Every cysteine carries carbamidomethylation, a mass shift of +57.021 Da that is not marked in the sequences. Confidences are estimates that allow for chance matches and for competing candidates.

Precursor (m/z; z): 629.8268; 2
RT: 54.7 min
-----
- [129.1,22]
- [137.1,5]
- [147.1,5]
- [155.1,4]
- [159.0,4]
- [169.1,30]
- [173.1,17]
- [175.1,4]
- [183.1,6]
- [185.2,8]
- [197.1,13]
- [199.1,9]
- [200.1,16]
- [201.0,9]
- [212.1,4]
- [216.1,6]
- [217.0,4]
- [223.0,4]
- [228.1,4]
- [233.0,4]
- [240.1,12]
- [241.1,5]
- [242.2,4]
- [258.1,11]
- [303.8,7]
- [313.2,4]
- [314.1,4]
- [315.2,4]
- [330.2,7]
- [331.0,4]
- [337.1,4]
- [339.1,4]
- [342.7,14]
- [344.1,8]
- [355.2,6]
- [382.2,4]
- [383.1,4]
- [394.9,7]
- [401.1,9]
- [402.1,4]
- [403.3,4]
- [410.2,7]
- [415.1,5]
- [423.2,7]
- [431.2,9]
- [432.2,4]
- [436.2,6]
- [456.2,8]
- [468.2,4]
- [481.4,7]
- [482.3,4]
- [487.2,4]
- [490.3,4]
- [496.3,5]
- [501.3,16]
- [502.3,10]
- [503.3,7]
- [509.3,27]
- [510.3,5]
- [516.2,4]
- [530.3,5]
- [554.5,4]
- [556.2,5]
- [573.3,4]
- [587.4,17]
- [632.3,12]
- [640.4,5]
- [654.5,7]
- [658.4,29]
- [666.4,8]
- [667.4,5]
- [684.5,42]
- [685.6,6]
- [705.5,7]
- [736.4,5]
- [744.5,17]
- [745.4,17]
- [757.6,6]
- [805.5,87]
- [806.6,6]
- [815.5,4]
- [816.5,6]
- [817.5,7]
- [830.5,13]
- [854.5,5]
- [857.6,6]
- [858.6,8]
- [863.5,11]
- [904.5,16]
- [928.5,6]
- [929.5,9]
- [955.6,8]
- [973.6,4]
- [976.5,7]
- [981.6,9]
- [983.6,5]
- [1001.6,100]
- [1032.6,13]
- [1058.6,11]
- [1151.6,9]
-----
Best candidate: EQPVFAMTGLR[+10.0083]
Match probability: 0.99
Could also be: n/a
Formula: C49[13C]6H89N11[15N]4O16S
Share of listed intensity explained: 34%
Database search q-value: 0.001
Protein match: Acylglycerol kinase, mitochondrial (AGK, Q53H12)
Protein positions: 200-210
Taxon: Homo sapiens
Measured neutral mass: 1257.639 Da
Residues whose order the peaks leave open: E1-Q2, T8-L10
Annotation: {"1001.6": "y9", "805.5": "y7", "658.4": "y6", "587.4": "y5", "904.5": "y8", "501.3": "y9++", "240.1": "b2-H2O", "258.1": "b2", "456.2": "y4", "185.2": "y1", "806.6": "y7 isotope", "436.2": "b4-H2O", "355.2": "b3", "983.6": "y9-H2O", "640.4": "y6-H2O", "403.3": "y7++"}

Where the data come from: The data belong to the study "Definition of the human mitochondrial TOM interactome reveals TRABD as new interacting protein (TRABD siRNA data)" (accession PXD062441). The sample was obtained from Homo sapiens. Digestion protease: trypsin. The peptide ions were fragmented by HCD; the mass spectrometer was Orbitrap Ascend. The fragment scans are low resolution (about ±0.5 m/z).